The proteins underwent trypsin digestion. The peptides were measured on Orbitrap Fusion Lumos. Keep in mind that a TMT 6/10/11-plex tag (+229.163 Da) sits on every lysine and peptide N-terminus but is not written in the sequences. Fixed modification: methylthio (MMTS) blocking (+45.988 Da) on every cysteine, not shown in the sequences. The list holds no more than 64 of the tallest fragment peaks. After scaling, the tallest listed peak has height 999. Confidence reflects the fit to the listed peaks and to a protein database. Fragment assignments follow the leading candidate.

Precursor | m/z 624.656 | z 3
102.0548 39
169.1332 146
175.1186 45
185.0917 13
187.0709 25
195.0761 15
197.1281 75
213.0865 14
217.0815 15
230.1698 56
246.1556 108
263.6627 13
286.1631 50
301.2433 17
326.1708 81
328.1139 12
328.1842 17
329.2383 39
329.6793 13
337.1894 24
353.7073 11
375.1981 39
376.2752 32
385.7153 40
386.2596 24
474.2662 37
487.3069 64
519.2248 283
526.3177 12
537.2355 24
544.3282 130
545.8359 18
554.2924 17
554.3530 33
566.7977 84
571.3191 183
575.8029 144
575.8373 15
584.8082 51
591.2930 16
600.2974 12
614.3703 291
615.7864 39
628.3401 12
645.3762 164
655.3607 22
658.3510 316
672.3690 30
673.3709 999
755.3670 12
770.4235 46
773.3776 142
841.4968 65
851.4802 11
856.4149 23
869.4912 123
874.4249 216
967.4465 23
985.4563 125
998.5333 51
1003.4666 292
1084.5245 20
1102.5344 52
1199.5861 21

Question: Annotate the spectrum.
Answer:
y1	175.1186
y2	246.1556
y3	375.1981
y4	474.2662
y5	571.3191
y5^2	286.1631
y6	658.3510
y6^2	329.6793
y7	773.3776
y8	874.4249
y9	1003.4666
y10	1102.5344
y11	1199.5861
y11^2	600.2974
b1	329.2383
b2	386.2596
b3	487.3069
b4	544.3282
b5	673.3709
b6	770.4235
b7	869.4912
b8	998.5333
y5-NH3	554.2924
y7-H2O	755.3670
y8-H2O	856.4149
y9-H2O	985.4563
y10-H2O	1084.5245
y11-H2O^2	591.2930
b4-H2O	526.3177
b5-H2O	655.3607
b7-H2O	851.4802
a1	301.2433
a5	645.3762
a7	841.4968
internal-PV-CO	169.1332
internal-SP	185.0917
internal-GE	187.0709
internal-PV	197.1281
internal-TD	217.0815
internal-EPV	326.1708
imm(E)	102.0548
intact tag	230.1698

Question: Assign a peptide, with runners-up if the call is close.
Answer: VGTGEPVETDSPVEAR
Confidence in the match: 0.99

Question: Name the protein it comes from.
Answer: Titin (Ttn, A2ASS6), residues 14959 to 14974.

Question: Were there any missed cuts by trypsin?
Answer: The peptide contains none.